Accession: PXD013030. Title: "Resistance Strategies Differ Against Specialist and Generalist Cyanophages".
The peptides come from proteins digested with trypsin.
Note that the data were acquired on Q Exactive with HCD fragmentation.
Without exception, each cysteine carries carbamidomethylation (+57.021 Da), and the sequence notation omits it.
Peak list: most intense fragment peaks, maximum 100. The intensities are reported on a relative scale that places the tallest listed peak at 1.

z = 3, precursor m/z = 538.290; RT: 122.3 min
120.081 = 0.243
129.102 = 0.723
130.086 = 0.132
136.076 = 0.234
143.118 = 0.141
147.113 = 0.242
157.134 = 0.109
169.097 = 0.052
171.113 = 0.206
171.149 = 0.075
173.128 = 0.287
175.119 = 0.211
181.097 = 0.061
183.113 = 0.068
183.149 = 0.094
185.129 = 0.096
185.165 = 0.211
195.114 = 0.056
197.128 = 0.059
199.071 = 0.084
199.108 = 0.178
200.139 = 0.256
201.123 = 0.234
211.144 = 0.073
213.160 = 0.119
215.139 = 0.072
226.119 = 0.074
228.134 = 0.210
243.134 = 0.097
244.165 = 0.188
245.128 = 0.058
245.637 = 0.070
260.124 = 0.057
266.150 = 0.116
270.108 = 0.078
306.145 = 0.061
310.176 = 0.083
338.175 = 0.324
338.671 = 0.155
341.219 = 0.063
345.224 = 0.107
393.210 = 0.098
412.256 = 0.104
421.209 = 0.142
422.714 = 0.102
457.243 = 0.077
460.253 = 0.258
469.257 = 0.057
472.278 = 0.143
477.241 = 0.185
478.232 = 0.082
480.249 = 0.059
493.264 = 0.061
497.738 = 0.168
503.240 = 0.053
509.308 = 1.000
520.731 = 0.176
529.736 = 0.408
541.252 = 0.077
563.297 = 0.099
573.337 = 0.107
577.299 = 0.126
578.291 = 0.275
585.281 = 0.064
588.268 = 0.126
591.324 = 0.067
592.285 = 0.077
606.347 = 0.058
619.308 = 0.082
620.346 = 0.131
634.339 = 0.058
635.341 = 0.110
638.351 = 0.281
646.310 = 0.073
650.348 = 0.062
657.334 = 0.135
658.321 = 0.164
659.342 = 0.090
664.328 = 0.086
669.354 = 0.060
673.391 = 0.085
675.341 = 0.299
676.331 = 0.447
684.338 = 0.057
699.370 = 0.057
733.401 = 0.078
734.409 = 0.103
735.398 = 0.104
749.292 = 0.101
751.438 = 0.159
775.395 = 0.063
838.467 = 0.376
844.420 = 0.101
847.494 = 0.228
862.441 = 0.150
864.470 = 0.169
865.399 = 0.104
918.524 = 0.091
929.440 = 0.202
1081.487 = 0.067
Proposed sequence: PTPPPEGVSLEPPAPK
Confidence in the match: near certain, 98%
Alternatives: -
Formula: C74H117N17O23
Calculated monoisotopic mass: 1611.8508 Da
Cleavages seen: 11 of 15
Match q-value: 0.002
Precursor neutral mass: 1611.848 Da
Order not shown by the fragments: P1-T2, P5-E6, P13-A14
Assignments:
| m/z | ion |
|---|---|
| 147.113 | y1 |
| 244.165 | y2 |
| 412.256 | y4 |
| 509.308 | y5 |
| 638.351 | y6 |
| 751.438 | y7 |
| 838.467 | y8 |
| 199.108 | b2 |
| 393.210 | b4 |
| 619.308 | b6 |
| 676.331 | b7 |
| 775.395 | b8 |
| 129.102 | y1-H2O |
| 130.086 | y1-NH3 |
| 620.346 | y6-H2O |
| 734.409 | y7-NH3 |
| 650.348 | y13-H2O++ |
| 699.370 | y14-NH3++ |
| 181.097 | b2-H2O |
| 658.321 | b7-H2O |
| 844.420 | b9-H2O |
| 171.113 | a2 |
| 266.150 | int PPA |
| 421.209 | int PPPE |
| 478.232 | int PPPEG |
| 577.299 | int PPPEGV |